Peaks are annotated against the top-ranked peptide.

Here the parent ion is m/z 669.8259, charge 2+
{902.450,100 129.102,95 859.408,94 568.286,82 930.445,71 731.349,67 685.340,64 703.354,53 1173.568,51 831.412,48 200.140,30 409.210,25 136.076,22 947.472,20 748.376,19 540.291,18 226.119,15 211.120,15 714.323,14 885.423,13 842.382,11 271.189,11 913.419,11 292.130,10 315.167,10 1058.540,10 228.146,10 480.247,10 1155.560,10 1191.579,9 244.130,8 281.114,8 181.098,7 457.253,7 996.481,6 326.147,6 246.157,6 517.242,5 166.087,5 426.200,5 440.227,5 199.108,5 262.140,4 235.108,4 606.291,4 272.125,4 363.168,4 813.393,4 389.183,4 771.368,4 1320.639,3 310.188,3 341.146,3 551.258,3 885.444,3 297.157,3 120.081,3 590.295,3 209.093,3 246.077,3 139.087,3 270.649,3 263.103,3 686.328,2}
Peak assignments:
a8: 902.450
b7: 859.408
b5: 568.286
b8: 930.445
b6: 731.349
a6: 703.354
b10: 1173.568
a7: 831.412
int(AK): 200.140
y3: 409.210
imm. Y: 136.076
a5: 540.291
int(PQ): 226.119
b2-17: 211.120
b6-17: 714.323
b7-17: 842.382
b8-17: 913.419
int(QY): 292.130
int(AKD): 315.167
b9: 1058.540
b2: 228.146
y4: 480.247
b10-18: 1155.560
int(KD): 244.130
y2: 281.114
y8: 996.481
b3-17: 326.147
int(PQYQ): 517.242
y1: 166.087
b4: 440.227
int(YQA): 363.168
int(PQY): 389.183
y6: 771.368
int(DPQ): 341.146
b5-17: 551.258
imm. F: 120.081
y5-18: 590.295
y2-18: 263.103
Assignment: ARDPQYQAKDF
Conf.: 99%
Modifications: none
Calculated monoisotopic mass: 1337.6364 Da
Precursor mass error: +0.6 ppm
Matched intensity: 74%
Bond coverage: 9 of 10
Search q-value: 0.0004
Protein match: Probable 3-hydroxyisobutyrate dehydrogenase, mitochondrial (B0250.5, Q9XTI0)
Location: 277-287
Measured neutral mass: 1337.637 Da

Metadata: The analysed material came from Caenorhabditis elegans. Experimental condition: strain: syp-4::ha(ie29); gfp::cosa-1(meIs8); genotype: HA-tagged SYP-4, GFP-tagged COSA-1; material: meiotic nuclei from germline; time: young adult (48 hours after L1); medium: peptone-enriched nematode growth medium with E. coli OP50; treatment: bait: anti-HA antibody (SYP-4::HA); extract: anti-HA immunoprecipitation, in-gel digestion. The protease used was chymotrypsin.